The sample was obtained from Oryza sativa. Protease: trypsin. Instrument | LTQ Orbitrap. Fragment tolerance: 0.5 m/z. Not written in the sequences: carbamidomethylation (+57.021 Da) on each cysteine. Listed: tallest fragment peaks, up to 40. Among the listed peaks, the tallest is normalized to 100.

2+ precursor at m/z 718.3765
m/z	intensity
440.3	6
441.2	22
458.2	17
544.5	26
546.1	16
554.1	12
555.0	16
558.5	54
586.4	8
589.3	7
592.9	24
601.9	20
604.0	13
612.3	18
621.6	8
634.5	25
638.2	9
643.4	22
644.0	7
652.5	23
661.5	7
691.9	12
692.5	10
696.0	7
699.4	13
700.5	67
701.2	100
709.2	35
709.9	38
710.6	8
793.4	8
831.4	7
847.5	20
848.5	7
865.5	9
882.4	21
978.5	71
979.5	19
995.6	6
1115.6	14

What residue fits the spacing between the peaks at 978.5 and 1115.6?
A residue mass of 137.1, that of histidine (H), matches the observed gap of 137.1.

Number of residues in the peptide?
12 amino acid residues.

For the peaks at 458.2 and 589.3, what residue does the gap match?
The residue mass of methionine (M) is 131.0, which matches the gap of 131.1.

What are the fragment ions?
978.5 (b8) | 558.5 (b9(2+)) | 709.2 (parent-18(2+)) | 652.5 (b11(2+)) | 441.2 (b4 or y4-17) | 882.4 (y7) | 601.9 (b10(2+)) | 847.5 (b7) | 979.5 (b8 M+1) | 612.3 (y10(2+)) | 458.2 (y4) | 555.0 (y9(2+)) | 1115.6 (b9) | 692.5 (b6-18) | 589.3 (y5) | 848.5 (b7 M+1) | 995.6 (y8) | 440.3 (y4-18)

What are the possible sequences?
VIDLIRHMHSTN - 99%

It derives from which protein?
Glyceraldehyde-3-phosphate dehydrogenase 3, cytosolic (GAPC3, Q6K5G8), residues 326 to 337.

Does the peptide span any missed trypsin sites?
Number missed: 1, directly after R6.

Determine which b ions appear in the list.
b7, b8, b9, b10 and b11.